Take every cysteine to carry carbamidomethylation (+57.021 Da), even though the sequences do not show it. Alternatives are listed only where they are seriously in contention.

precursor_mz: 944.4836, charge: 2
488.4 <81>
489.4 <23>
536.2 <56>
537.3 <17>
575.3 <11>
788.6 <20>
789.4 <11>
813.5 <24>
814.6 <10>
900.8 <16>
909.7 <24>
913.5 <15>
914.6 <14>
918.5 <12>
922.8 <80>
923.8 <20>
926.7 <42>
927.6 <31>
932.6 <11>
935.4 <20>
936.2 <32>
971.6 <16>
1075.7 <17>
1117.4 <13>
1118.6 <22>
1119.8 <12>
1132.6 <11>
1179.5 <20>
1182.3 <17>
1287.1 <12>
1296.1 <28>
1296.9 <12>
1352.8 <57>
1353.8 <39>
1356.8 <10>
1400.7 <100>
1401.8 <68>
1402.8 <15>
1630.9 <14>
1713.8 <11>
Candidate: TRYDSFFGTPLDSLLR (firm)
Mods: none
Calculated monoisotopic mass: 1886.9527 Da
Precursor mass error: -0.0 ppm
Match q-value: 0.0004
From protein: Isochorismatase family protein (NWMN_1856, A0A0H3K9A7)
Protein positions: 105-120
Peak assignments: 488.4 y4, 489.4 y4 iso1, 536.2 b4, 537.3 b4 iso1, 813.5 y7, 814.6 y7 iso1, 914.6 y8, 935.4 parent-H2O(2+), 971.6 y9, 1118.6 y10, 1119.8 y10 iso1, 1352.8 y12, 1353.8 y12 iso1, 1400.7 b12, 1401.8 b12 iso1, 1630.9 y14, 1713.8 b15

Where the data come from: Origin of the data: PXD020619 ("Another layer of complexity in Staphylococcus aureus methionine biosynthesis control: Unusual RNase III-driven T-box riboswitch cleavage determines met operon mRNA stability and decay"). The biological source of the sample is Staphylococcus aureus subsp. aureus str. Newman. Sample conditions: strain: Newman; material: cells; medium: chemically defined medium without methionine; treatment: methionine addition after methionine deprivation; dose: 10 mM methionine; time: 60 min after methionine addition; method: Orbitrap Elite, label-free. Proteins were cut into peptides with trypsin. Fragmentation used: CID. Fragment tolerance: 0.5 m/z.